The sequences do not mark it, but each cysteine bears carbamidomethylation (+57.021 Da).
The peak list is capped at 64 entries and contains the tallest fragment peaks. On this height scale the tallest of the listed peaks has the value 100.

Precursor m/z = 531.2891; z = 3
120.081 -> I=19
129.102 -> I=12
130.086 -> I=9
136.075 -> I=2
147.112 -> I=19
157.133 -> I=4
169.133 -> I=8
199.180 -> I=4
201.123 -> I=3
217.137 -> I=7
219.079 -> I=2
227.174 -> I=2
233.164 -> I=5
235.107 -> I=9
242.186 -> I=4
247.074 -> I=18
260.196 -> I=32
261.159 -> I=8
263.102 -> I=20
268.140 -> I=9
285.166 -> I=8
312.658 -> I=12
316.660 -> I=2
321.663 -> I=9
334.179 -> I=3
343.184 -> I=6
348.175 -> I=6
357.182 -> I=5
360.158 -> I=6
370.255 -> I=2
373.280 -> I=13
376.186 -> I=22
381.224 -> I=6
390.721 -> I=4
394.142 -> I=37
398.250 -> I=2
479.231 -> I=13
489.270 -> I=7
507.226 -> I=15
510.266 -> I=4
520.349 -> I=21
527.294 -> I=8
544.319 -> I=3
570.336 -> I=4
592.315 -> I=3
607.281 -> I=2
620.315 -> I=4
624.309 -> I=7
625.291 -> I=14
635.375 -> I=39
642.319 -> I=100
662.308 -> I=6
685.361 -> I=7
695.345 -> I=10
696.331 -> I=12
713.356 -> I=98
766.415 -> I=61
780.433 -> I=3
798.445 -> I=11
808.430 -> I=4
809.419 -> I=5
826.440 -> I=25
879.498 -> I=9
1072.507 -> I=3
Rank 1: QRIEDALMDFLLK 99%
PTMs: none
Mass error: +0.9 ppm
Share of listed intensity explained: 91%
Backbone bonds with an ion: 11 of 12
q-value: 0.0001
Measured neutral mass: 1590.845 Da
Order not shown by the fragments: Q1-R2
Fragment assignments:
y1 147.112
y2 260.196
y3 373.280
y4 520.349
y5 635.375
y6 766.415
y7 879.498
b2 285.166
b3 398.250
b4 527.294
b5 642.319
b5^2+ 321.663
b6 713.356
b6^2+ 357.182
b7 826.440
b9 1072.507
y1-18 129.102
y1-17 130.086
y2-18 242.186
b2-17 268.140
b3-17 381.224
b4-17 510.266
b5-18 624.309
b5-17 625.291
b5-18^2+ 312.658
b6-18 695.345
b6-17 696.331
b6-18^2+ 348.175
b7-18 808.430
b7-17 809.419
a3 370.255
a6 685.361
a7 798.445
internal LL-28 199.180
internal MD-28 219.079
internal LL 227.174
internal FL-28 233.164
internal DF-28 235.107
internal MD 247.074
internal FL 261.159
internal DF 263.102
internal LMD 360.158
internal DFL 376.186
internal MDF 394.142
internal DFLL 489.270
internal LMDF 507.226
immonium F 120.081

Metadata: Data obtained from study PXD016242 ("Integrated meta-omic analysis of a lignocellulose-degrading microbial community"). Experimental condition: organism: SEM1b microbial consortium (Ruminiclostridium thermocellum, Coprothermobacter proteolyticus, Methanothermobacter thermautotrophicus and others); material: cells from culture; medium: spruce cellulose medium; time: 18 h. The proteins were cleaved with trypsin. The instrument in this experiment was Q Exactive; ions were fragmented by HCD.